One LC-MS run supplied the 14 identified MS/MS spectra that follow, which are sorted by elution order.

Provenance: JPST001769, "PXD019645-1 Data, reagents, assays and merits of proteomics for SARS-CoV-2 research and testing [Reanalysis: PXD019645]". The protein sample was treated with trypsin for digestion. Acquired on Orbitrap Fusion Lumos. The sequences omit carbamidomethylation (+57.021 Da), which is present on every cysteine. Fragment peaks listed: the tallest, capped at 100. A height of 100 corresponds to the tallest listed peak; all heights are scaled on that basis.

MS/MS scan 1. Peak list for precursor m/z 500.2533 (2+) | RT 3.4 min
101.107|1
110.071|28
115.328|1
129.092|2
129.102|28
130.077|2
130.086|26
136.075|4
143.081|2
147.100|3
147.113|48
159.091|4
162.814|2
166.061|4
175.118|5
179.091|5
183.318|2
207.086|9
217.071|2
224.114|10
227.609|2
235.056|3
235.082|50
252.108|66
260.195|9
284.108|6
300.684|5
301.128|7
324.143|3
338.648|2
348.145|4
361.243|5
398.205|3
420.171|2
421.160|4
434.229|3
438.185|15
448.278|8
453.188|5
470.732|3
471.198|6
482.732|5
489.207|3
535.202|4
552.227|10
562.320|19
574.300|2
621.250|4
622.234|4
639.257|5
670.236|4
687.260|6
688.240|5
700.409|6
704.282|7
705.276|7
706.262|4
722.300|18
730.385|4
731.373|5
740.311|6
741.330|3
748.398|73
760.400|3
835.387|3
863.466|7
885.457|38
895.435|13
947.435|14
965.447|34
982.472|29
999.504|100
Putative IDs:
#1 NHWNSTIK | confident, 99%
Interpreted peaks: 999.504: parent; 748.398: y6; 252.108: b2; 235.082: b2-NH3; 147.113: y1; 885.457: y7; 129.102: y1-H2O; 110.071: Imm-H; 130.086: y1-NH3; 562.320: y5; 722.300: b6-H2O; 438.185: b3; 224.114: a2; 552.227: b4; 260.195: y2; 448.278: y4; 301.128: internal WN; 740.311: b6; 731.373: y6-NH3; 361.243: y3; 639.257: b5; 621.250: b5-H2O; 159.091: Imm-W; 730.385: y6-H2O; 535.202: b4-NH3; 622.234: b5-NH3; 421.160: b3-NH3; 489.207: internal WNST; 324.143: internal HW; 434.229: y7-H2O++; 835.387: b7-H2O; 420.171: b3-H2O; 101.107: Imm-K

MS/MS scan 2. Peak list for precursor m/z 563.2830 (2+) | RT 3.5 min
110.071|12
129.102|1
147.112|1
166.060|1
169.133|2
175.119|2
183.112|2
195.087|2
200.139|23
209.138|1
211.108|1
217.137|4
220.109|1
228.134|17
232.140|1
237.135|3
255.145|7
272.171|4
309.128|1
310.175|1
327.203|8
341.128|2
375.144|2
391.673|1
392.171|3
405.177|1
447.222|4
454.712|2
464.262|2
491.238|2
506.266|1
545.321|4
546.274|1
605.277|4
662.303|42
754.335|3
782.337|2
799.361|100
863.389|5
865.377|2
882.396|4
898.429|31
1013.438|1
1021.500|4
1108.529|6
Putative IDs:
#1 NLVHGNVCGR | confident, 99%
Interpreted peaks: 799.361: y7; 662.303: y6; 898.429: y8; 200.139: a2; 228.134: b2; 110.071: Imm-H; 327.203: b3; 605.277: y5; 237.135: internal VH; 392.171: y3; 464.262: b4; 491.238: y4; 782.337: y7-NH3; 175.119: y1; 195.087: internal HG; 375.144: y3-NH3; 391.673: y7-NH3++; 506.266: y9++; 211.108: b2-NH3; 232.140: y2; 209.138: internal VH-CO; 309.128: internal HGN; 310.175: b3-NH3

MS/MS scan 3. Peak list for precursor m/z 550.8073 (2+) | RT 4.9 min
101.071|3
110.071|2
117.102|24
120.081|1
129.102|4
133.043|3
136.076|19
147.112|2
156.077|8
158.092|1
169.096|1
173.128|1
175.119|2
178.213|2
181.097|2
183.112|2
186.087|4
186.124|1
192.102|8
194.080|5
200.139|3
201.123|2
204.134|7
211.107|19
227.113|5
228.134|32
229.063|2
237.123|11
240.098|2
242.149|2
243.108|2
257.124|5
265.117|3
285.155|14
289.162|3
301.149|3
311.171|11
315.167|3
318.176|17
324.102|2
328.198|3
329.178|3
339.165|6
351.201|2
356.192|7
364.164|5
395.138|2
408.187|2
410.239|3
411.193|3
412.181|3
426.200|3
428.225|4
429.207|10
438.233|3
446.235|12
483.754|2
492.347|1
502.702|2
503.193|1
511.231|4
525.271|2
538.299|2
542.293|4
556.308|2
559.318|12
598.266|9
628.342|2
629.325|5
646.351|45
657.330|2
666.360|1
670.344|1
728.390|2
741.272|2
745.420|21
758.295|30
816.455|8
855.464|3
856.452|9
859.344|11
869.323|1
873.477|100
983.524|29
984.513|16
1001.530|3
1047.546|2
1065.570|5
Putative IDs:
#1 VQGAVSLQNGK | confident, 99%
Interpreted peaks: 873.477: y9; 646.351: y6; 228.134: b2; 983.524: y10-H2O; 745.420: y7; 211.107: b2-NH3; 318.176: y3; 984.513: y10-NH3; 285.155: b3; 446.235: y4; 559.318: y5; 429.207: y4-NH3; 856.452: y9-NH3; 816.455: y8; 356.192: b4; 204.134: y2; 339.165: b4-NH3; 257.124: internal QGA; 629.325: y6-NH3; 428.225: y4-H2O; 542.293: b6; 129.102: y1-H2O; 186.087: internal QG; 328.198: a4; 855.464: y9-H2O; 301.149: y3-NH3; 200.139: a2; 101.071: Imm-Q; 438.233: b5-NH3; 315.167: y6-NH3++; 1001.530: y10; 147.112: y1; 728.390: y7-NH3; 243.108: internal QN; 525.271: b6-NH3; 183.112: internal SL-H2O; 201.123: internal SL; 628.342: y6-H2O; 242.149: internal LQ; 173.128: internal SL-CO; 186.124: y2-H2O; 158.092: internal QG-CO

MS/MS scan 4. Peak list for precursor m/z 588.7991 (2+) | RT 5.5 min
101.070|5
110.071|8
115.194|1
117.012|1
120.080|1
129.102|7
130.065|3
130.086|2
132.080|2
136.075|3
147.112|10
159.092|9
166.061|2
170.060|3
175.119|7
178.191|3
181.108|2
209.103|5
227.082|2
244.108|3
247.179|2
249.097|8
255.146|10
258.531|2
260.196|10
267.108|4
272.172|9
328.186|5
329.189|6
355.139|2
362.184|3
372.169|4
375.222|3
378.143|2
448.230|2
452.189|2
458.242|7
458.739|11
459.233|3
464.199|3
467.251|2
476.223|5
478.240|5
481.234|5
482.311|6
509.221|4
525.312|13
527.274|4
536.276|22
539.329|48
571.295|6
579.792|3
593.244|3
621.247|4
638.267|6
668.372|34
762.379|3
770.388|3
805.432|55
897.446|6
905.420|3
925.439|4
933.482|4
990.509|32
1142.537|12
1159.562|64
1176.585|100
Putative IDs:
#1 WGQHEGPLPR | confident, 99%
Interpreted peaks: 1176.585: parent; 805.432: y7; 539.329: y5; 668.372: y6; 990.509: y9; 458.739: y8-NH3++; 255.146: y2-NH3; 272.172: y2; 159.092: Imm-W; 249.097: internal HE-H2O; 110.071: Imm-H; 175.119: y1; 458.242: y8-H2O++; 482.311: y4; 638.267: b5; 101.070: Imm-Q; 621.247: b5-NH3; 267.108: internal HE; 372.169: b3; 509.221: b4; 933.482: y8; 905.420: b8; 579.792: parent-H2O++; 244.108: b2; 355.139: b3-NH3; 467.251: y8++; 452.189: internal GQHE

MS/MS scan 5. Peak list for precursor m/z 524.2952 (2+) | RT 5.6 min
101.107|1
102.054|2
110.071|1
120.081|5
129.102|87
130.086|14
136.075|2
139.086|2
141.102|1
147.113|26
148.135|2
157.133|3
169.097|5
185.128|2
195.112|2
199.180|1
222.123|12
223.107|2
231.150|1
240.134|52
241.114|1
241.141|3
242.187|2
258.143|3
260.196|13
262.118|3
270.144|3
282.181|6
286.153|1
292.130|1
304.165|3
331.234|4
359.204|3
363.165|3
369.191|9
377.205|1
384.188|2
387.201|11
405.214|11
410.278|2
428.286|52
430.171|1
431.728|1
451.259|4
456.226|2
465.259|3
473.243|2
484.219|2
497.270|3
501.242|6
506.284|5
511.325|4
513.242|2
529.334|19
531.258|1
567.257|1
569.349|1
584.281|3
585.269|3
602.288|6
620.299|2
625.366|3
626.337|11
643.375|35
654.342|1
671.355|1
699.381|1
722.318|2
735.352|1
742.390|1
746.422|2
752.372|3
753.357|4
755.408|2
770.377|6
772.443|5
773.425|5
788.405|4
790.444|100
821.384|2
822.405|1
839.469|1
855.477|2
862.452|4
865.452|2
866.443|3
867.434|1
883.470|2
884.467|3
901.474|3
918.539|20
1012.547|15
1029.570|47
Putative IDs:
#1 EKFNTPALK | confident, 99%
Interpreted peaks: 790.444: y7; 129.102: y1-H2O; 428.286: y4; 240.134: b2-H2O; 643.375: y6; 147.113: y1; 918.539: y8; 529.334: y5; 130.086: y1-NH3; 260.196: y2; 387.201: b3-H2O; 405.214: b3; 282.181: internal PAL; 501.242: b4-H2O; 770.377: b7-H2O; 602.288: b5-H2O; 120.081: Imm-F; 169.097: internal PA; 773.425: y7-NH3; 511.325: y5-H2O; 451.259: y8-NH3++; 331.234: y3; 157.133: internal AL-CO; 625.366: y6-H2O; 258.143: b2; 901.474: b8; 363.165: internal FNT; 262.118: internal FN; 270.144: internal TPA; 384.188: internal NTPA; 242.187: y2-H2O; 883.470: b8-H2O; 620.299: b5; 410.278: y4-H2O; 185.128: internal AL; 102.054: a1; 101.107: Imm-K; 141.102: internal PA-CO

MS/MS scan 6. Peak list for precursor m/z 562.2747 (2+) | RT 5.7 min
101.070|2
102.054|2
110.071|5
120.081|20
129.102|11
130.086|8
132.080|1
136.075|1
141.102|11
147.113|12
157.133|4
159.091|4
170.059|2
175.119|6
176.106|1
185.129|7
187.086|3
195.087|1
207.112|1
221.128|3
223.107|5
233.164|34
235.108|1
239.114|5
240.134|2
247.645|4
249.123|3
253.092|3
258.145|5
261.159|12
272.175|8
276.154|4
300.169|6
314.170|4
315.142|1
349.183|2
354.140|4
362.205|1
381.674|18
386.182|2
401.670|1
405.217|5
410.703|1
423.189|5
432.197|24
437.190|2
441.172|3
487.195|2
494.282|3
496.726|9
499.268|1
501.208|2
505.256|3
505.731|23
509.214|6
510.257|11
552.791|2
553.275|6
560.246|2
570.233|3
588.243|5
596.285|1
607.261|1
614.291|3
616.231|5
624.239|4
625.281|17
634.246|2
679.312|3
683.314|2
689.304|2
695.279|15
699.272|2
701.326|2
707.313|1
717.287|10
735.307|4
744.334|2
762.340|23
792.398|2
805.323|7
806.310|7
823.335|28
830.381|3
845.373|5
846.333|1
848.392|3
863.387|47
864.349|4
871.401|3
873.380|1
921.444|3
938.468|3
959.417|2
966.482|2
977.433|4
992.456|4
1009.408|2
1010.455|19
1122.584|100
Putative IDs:
#1 IFTHDSFEK | confident, 99%
Interpreted peaks: 863.387: y7; 233.164: a2; 432.197: y7++; 762.340: y6; 505.731: y8++; 120.081: Imm-F; 1010.455: y8; 381.674: y6++; 625.281: y5; 261.159: b2; 147.113: y1; 510.257: y4; 129.102: y1-H2O; 496.726: y8-H2O++; 130.086: y1-NH3; 239.114: internal TH; 110.071: Imm-H; 258.145: y2-H2O; 845.373: y7-H2O; 423.189: y7-H2O++; 354.140: internal THD; 276.154: y2; 977.433: b8; 253.092: internal HD; 249.123: internal FT; 830.381: b7-H2O; 614.291: b5; 848.392: b7; 221.128: internal FT-CO; 441.172: internal THDS; 701.326: b6; 102.054: Imm-E; 386.182: internal FTH; 744.334: y6-H2O; 959.417: b8-H2O; 683.314: b6-H2O; 487.195: internal HDSF; 501.208: internal FTHD; 362.205: b3; 596.285: b5-H2O; 499.268: b4; 235.108: internal SF; 207.112: internal SF-CO

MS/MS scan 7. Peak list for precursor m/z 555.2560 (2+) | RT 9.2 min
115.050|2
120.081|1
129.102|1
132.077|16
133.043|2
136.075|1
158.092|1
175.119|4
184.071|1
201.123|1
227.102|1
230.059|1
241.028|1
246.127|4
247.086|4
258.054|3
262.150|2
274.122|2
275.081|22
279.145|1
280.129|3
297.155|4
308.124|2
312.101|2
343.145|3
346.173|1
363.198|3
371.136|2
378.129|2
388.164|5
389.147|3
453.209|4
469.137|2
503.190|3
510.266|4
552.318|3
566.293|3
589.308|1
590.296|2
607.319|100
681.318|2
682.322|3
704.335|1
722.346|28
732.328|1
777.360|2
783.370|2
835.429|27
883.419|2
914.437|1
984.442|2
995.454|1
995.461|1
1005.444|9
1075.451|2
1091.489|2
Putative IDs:
#1 NCLDPFTSR | confident, 99%
Interpreted peaks: 607.319: y5; 722.346: y6; 835.429: y7; 275.081: b2; 388.164: b3; 247.086: a2; 246.127: internal CL-CO; 175.119: y1; 510.266: y4; 258.054: b2-NH3; 389.147: internal CLD; 363.198: y3; 503.190: b4; 371.136: b3-NH3; 590.296: y5-NH3; 262.150: y2; 274.122: internal CL; 133.043: Imm-C(cam); 995.461: y8; 158.092: y1-NH3; 589.308: y5-H2O; 346.173: y3-NH3; 704.335: y6-H2O; 120.081: Imm-F

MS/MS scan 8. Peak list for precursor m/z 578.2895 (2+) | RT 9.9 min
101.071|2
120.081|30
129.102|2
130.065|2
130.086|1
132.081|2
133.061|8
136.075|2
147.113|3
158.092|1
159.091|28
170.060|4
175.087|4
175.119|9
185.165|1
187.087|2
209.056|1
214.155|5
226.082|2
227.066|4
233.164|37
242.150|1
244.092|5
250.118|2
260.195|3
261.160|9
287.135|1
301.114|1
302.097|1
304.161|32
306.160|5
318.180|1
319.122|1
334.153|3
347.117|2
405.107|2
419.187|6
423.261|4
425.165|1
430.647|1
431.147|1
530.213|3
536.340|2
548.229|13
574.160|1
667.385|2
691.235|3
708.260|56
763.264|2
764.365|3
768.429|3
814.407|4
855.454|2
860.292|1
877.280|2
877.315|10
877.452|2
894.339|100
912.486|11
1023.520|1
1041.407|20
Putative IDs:
#1 DQGSTMIYLK | probable, 90%
Interpreted peaks: 912.486: y8; 244.092: b2; 423.261: y3; 227.066: b2-NH3; 260.195: y2; 147.113: y1; 768.429: y6; 667.385: y5; 855.454: y7; 536.340: y4; 136.075: Imm-Y; 226.082: b2-H2O; 129.102: y1-H2O; 101.071: Imm-Q; 130.086: y1-NH3; 1023.520: y9-NH3; 301.114: b3

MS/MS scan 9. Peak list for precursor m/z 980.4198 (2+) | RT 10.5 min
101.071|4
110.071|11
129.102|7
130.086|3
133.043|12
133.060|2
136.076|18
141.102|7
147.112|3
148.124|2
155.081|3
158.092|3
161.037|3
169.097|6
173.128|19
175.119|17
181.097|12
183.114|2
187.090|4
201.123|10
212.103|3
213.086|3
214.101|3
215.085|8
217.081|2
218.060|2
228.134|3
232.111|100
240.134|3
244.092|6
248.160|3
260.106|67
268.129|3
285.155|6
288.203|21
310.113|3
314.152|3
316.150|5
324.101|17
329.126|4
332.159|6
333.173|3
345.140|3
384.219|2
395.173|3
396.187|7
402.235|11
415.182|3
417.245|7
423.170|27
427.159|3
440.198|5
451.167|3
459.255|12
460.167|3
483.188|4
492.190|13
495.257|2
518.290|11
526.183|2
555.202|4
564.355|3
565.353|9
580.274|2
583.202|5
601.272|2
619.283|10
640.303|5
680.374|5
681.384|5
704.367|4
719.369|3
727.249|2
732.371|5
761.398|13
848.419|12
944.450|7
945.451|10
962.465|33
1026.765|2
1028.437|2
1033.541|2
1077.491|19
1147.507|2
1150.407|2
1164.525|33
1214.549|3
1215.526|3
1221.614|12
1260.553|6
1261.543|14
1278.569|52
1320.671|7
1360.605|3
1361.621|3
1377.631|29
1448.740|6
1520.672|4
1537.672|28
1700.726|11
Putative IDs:
#1 CVYCVNSDNSGWTEIR | confident, 99%
Interpreted peaks: 232.111: a2; 260.106: b2; 1278.569: y11; 1164.525: y10; 962.465: y8; 1377.631: y12; 1537.672: y13; 423.170: b3; 288.203: y2; 1077.491: y9; 136.076: Imm-Y; 324.101: internal YC; 175.119: y1; 1261.543: y11-NH3; 761.398: y6; 848.419: y7; 133.043: a1; 1700.726: y14; 518.290: y4; 945.451: y8-NH3; 417.245: y3; 944.450: y8-H2O; 1260.553: y11-H2O; 583.202: b4; 704.367: y5; 555.202: a4; 158.092: y1-NH3; 1360.605: y12-NH3; 395.173: a3; 1147.507: y10-NH3

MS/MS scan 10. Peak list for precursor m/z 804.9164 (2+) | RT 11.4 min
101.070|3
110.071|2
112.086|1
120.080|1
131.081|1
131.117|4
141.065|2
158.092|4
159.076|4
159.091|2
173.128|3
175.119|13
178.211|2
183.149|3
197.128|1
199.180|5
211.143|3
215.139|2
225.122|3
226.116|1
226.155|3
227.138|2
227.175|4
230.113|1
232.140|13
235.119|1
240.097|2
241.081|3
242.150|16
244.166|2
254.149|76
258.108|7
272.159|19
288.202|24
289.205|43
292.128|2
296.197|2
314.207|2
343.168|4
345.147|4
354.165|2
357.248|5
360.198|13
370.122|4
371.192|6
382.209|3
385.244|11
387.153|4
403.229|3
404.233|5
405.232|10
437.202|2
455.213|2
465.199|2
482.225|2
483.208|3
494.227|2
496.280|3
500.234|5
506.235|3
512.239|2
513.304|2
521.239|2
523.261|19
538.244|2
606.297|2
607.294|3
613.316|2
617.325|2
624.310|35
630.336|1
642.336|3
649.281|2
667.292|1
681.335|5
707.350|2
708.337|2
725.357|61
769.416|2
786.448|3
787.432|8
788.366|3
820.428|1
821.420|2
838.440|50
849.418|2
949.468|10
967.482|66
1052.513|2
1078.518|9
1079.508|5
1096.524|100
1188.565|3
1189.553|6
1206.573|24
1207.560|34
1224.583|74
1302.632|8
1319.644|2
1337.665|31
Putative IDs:
#1 ASILQEELTTYQGR | confident, 99%
Interpreted peaks: 1096.524: y9; 254.149: b3-H2O; 1224.583: y10; 967.482: y8; 725.357: y6; 838.440: y7; 624.310: y5; 1207.560: y10-NH3; 1337.665: y11; 1206.573: y10-H2O; 523.261: y4; 272.159: b3; 242.150: internal LQ; 360.198: y3; 232.140: y2; 175.119: y1; 385.244: b4; 949.468: y8-H2O; 1078.518: y9-H2O; 258.108: internal QE; 371.192: internal LQE; 357.248: a4; 199.180: internal IL-CO; 500.234: internal LQEE; 1079.508: y9-NH3; 227.175: internal IL; 387.153: internal QEE; 158.092: y1-NH3; 159.076: b2; 343.168: y3-NH3; 496.280: b5-NH3; 506.235: y4-NH3; 101.070: Imm-Q; 1319.644: y11-H2O; 494.227: internal TTYQ; 292.128: internal YQ; 513.304: b5; 314.207: internal SIL; 821.420: y7-NH3; 606.297: y5-H2O; 244.166: a3; 240.097: internal QE-H2O; 296.197: internal SIL-H2O; 707.350: y6-H2O; 215.139: internal LT; 141.065: b2-H2O; 820.428: y7-H2O; 230.113: internal QE-CO; 112.086: Imm-R-NH3; 131.081: a2; 197.128: internal LT-H2O

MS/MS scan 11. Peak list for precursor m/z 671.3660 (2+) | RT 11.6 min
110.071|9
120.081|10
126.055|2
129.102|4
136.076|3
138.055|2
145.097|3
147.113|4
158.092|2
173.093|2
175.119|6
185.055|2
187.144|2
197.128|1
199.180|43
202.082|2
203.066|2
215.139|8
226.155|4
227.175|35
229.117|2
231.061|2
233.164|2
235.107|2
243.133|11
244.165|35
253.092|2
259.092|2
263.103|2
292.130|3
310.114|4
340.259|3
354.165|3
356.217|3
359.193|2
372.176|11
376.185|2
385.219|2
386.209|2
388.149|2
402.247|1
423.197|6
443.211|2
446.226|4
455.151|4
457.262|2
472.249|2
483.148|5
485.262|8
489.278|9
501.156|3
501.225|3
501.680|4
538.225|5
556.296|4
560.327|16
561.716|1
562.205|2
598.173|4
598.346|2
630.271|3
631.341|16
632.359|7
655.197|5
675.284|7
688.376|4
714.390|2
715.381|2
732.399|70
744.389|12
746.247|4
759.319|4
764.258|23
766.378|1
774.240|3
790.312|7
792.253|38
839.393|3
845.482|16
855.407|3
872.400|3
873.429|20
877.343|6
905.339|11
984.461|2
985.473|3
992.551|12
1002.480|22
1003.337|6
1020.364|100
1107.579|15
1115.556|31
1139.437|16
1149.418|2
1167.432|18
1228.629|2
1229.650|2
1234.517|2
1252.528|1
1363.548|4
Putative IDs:
#1 ILLEELANSDPK | confident, 99%
Interpreted peaks: 199.180: a2; 244.165: y2; 227.175: b2; 1115.556: y10; 1002.480: y9; 873.429: y8; 744.389: y7; 372.176: internal LEE; 485.262: internal LLEE; 226.155: y2-H2O; 446.226: y4; 129.102: y1-H2O; 147.113: y1; 340.259: b3; 354.165: internal LEE-H2O; 356.217: internal LLE; 388.149: internal ANSD; 443.211: internal EELA; 359.193: y3; 984.461: y9-H2O; 598.346: b5; 1228.629: y11

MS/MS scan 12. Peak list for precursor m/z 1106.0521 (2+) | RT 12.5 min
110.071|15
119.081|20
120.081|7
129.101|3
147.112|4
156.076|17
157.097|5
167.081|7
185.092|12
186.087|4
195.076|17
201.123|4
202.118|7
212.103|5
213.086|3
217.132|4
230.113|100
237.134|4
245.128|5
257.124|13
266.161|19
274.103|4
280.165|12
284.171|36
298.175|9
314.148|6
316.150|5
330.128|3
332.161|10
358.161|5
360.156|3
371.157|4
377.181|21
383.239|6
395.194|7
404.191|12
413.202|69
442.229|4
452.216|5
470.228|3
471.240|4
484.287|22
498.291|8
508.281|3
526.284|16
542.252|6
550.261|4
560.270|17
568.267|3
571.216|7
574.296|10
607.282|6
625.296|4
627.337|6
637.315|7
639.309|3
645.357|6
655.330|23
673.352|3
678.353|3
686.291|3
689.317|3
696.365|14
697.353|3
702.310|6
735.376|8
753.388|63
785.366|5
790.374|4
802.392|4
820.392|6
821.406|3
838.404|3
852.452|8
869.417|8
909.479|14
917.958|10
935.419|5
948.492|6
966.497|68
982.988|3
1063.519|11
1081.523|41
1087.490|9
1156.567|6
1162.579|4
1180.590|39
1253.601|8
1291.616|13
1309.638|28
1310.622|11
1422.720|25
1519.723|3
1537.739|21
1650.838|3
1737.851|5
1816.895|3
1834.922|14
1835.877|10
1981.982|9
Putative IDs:
#1 TQFPSLDIEVDGGVGPDTVHK | confident, 99%
Interpreted peaks: 230.113: b2; 413.202: internal PSLD; 966.497: y10; 753.388: y7; 1081.523: y11; 1180.590: y12; 284.171: y2; 1309.638: y13; 1422.720: y14; 655.330: y13++; 484.287: y4; 377.181: b3; 1537.739: y15; 266.161: y2-H2O; 526.284: internal PSLDI; 110.071: Imm-H; 696.365: y6; 909.479: y9; 1834.922: y18; 1291.616: y13-H2O; 185.092: internal PS; 280.165: internal PSL-H2O; 1063.519: y11-H2O; 917.958: y18++; 332.161: internal FPS; 298.175: internal PSL; 1981.982: y19; 852.452: y8; 735.376: y7-H2O; 202.118: a2; 120.081: Imm-F; 167.081: internal PS-H2O; 948.492: y10-H2O; 314.148: internal FPS-H2O; 383.239: y3; 245.128: internal FP; 316.150: internal SLD; 358.161: internal DIE; 212.103: b2-H2O; 157.097: internal GV; 1737.851: y17; 201.123: internal SL; 1162.579: y12-H2O; 217.132: internal FP-CO; 147.112: y1; 550.261: internal PDTVH; 237.134: internal VH; 371.157: internal GPDT; 213.086: b2-NH3; 360.156: b3-NH3; 678.353: y6-H2O; 1519.723: y15-H2O; 1816.895: y18-H2O; 129.101: y1-H2O; 1650.838: y16; 982.988: y19-NH3++

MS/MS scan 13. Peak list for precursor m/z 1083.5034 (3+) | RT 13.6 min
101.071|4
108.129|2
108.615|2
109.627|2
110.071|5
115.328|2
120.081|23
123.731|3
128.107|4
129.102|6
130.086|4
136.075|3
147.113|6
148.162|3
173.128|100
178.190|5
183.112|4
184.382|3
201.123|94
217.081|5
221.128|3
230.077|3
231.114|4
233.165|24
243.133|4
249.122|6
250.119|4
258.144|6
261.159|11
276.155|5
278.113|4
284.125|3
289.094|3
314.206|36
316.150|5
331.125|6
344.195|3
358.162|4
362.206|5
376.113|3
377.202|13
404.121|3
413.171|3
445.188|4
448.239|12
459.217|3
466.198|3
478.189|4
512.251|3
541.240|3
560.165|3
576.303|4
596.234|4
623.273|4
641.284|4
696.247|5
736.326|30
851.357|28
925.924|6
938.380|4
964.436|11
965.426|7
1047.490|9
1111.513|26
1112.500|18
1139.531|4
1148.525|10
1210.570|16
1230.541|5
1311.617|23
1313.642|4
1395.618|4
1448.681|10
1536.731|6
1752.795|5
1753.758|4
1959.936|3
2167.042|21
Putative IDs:
#1 TVLFTDNYSDLEVTDSHTVFIDCQATEK | confident, 99%
Interpreted peaks: 173.128: a2; 201.123: b2; 314.206: b3; 736.326: y6; 851.357: y7; 1111.513: y9; 233.165: internal LF-CO; 120.081: Imm-F; 1311.617: y11; 1210.570: y10; 377.202: y3; 448.239: y4; 964.436: y8; 261.159: internal LF; 1448.681: y12; 258.144: y2-H2O; 249.122: internal FT; 147.113: y1; 129.102: y1-H2O; 331.125: internal TDN; 925.924: y16++; 110.071: Imm-H; 217.081: internal TD; 362.206: internal LFT; 316.150: internal SDL; 276.155: y2; 576.303: y5; 250.119: internal NY-CO; 278.113: internal NY; 231.114: internal FT-H2O; 101.071: Imm-Q; 130.086: y1-NH3; 243.133: internal LE; 358.162: internal DLE; 478.189: internal FTDN; 445.188: internal SDLE; 183.112: b2-H2O; 404.121: internal DCQ; 289.094: internal CQ; 221.128: internal FT-CO; 344.195: internal LFT-H2O; 230.077: internal DN; 136.075: Imm-Y

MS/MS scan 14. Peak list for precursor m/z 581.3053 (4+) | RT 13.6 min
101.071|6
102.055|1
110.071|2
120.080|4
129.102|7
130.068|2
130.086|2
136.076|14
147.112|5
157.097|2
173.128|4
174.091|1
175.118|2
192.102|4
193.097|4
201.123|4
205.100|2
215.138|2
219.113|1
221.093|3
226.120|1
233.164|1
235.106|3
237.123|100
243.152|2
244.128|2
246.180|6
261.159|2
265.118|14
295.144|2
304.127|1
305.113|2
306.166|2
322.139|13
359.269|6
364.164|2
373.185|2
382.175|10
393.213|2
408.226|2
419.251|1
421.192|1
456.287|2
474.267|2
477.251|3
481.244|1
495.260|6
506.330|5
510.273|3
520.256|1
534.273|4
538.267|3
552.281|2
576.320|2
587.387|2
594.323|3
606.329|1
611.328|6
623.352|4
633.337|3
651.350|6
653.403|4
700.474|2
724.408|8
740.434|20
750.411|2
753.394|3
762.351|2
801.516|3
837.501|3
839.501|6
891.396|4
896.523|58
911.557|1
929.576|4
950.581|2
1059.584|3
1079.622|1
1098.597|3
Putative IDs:
#1 LSIMKDEPEEAELILHDALR | probable, 90%
Interpreted peaks: 724.408: y6; 611.328: y5; 173.128: a2; 201.123: b2; 837.501: y7; 753.394: y13++; 175.118: y1; 306.166: y5++; 950.581: y8; 110.071: Imm-H; 474.267: y4; 102.055: Imm-E; 1079.622: y9; 419.251: y7++